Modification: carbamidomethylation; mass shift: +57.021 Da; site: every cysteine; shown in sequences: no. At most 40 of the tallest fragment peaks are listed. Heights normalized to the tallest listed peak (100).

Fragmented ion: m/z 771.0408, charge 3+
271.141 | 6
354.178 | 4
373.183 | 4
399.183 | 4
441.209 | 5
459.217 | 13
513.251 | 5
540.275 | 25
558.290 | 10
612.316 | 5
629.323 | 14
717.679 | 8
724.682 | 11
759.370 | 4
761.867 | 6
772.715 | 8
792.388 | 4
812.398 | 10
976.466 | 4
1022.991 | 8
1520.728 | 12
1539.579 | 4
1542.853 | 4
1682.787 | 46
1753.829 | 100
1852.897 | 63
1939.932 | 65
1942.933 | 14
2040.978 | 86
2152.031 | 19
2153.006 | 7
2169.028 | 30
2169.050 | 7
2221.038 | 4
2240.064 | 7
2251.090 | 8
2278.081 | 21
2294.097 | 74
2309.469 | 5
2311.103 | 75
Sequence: AAQTSVAYGCIK[hydroxyisobutyryl]YADLSHNR
Assignment confidence: 85%
Modifications: hydroxyisobutyrylation on K12; Elemental formula: C99H155N29O33S; Calculated mass: 2310.1063 Da; Error: -2.5 ppm; Matched intensity: 70%; Taxon: Mus musculus; Precursor neutral mass: 2310.101 Da
Fragment assignments: [(271.141, "b3"), (354.178, "b4-H2O"), (441.209, "b5-H2O"), (459.217, "b5"), (513.251, "y4"), (540.275, "b6-H2O"), (558.290, "b6"), (629.323, "b7"), (792.388, "b8"), (812.398, "y7"), (1682.787, "y13"), (1753.829, "y14"), (1852.897, "y15"), (1939.932, "y16"), (2040.978, "y17"), (2152.031, "y18-NH3"), (2169.050, "y18"), (2240.064, "y19"), (2311.103, "p")]

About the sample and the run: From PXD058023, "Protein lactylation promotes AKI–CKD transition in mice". Sampled organism(s): Mus musculus. Experimental condition: material: kidney. The digestion used trypsin. The instrument in this experiment was timsTOF Pro. Note that fragments of known charge are reported as if singly charged.